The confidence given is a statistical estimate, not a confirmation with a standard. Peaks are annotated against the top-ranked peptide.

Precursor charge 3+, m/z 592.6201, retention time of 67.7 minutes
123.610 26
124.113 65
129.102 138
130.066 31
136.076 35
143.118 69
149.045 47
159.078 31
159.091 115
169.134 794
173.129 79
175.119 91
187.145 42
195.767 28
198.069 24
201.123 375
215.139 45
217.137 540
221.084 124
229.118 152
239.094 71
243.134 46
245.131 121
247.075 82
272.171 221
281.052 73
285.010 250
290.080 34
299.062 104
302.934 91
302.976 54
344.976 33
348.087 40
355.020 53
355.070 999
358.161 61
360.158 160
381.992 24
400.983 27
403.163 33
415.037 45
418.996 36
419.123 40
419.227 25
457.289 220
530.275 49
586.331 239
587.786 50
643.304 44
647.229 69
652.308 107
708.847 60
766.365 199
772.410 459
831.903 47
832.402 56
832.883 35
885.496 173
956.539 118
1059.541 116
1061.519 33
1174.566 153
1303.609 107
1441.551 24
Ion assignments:
m/z 175.119: y1 +R
m/z 272.171: y2 +P
m/z 457.289: y4 +GK
m/z 586.331: y5 +E
m/z 772.410: y6 +W
m/z 885.496: y7 +L
m/z 956.539: y8 +A
m/z 1059.541: y9 +C
m/z 530.275: y9^2+
m/z 1174.566: y10 +D
m/z 587.786: y10^2+
m/z 1303.609: y11 +E
m/z 652.308: y11^2+
m/z 708.847: y12^2+ +L
m/z 766.365: y13^2+ +D
m/z 245.131: b2 +LM
m/z 360.158: b3 +D
m/z 643.304: y11-H2O^2+
m/z 217.137: a2
m/z 201.123: internal DL-CO
m/z 215.139: internal LE-CO
m/z 229.118: internal DL
m/z 243.134: internal LE
m/z 247.075: internal MD
m/z 290.080: internal DCA
m/z 348.087: internal EDC
m/z 358.161: internal DLE
m/z 403.163: internal DCAL
m/z 419.123: internal EDCA
m/z 159.091: imm W
Top candidate: LMDLEDCALWEGKPR [0.99]
Molecular formula: C77H122N20O24S2 | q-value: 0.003

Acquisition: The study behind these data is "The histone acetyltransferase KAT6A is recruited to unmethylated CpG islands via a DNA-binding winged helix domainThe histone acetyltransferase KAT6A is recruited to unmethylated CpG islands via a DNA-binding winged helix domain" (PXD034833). The sample material stems from Homo sapiens. Affinity purification–mass spectrometry to identify interaction partners of the histone acetyltransferase KAT6A. FLAG-HA-tagged wild-type KAT6A, a winged helix WH1 KQ-AA DNA-binding mutant and a FLAG-HA-GFP control were stably expressed in HEK293 cells and immunoprecipitated, in biological triplicates. The sample: strain: HEK293; material: cells; extract: FLAG immunoprecipitation. Proteins were digested with trypsin. Mass spectrometer: Q Exactive HF. Fragmentation method: HCD.